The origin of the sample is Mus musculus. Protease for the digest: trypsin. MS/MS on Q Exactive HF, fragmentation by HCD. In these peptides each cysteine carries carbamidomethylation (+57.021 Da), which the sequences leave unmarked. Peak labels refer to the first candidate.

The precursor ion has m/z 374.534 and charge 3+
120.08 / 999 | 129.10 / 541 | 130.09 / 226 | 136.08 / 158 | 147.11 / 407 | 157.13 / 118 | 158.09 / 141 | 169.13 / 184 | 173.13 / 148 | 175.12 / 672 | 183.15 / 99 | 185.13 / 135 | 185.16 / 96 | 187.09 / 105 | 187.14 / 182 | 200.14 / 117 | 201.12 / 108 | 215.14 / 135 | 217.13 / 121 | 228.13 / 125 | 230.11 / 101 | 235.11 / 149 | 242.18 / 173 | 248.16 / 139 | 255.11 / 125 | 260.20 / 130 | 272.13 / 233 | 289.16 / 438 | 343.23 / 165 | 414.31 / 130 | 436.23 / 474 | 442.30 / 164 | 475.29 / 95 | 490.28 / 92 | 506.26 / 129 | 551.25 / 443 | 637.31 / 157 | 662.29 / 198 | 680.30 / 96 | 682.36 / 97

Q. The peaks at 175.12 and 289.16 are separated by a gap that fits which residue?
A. Observed 114.04, residue mass 114.04, matched to asparagine (N).

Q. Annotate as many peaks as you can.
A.
m/z 175.12: y1
m/z 289.16: y2
m/z 436.23: y3
m/z 551.25: y4
m/z 680.30: y5
m/z 242.18: b2
m/z 343.23: b3
m/z 442.30: b4
m/z 158.09: y1-NH3
m/z 272.13: y2-NH3
m/z 662.29: y5-H2O
m/z 414.31: a4
m/z 173.13: TV-CO internal
m/z 187.14: LT-CO internal
m/z 201.12: TV internal
m/z 215.14: LT internal
m/z 120.08: F immonium

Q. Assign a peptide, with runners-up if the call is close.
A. KLTVEDFNR (confidence 0.99)

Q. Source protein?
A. TAF6-like RNA polymerase II p300/CBP-associated factor-associated factor 65 kDa subunit 6L (Taf6l, Q8R2K4), residues 62 to 70.

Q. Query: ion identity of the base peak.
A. m/z 120.08 is labelled F immonium, which refers to the immonium ion of phenylalanine.

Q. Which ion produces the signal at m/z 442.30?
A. That's b4 at m/z 442.30, in other words the first 4 residues (KLTV), charge 1+.

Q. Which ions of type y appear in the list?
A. y1, y2, y3, y4 and y5.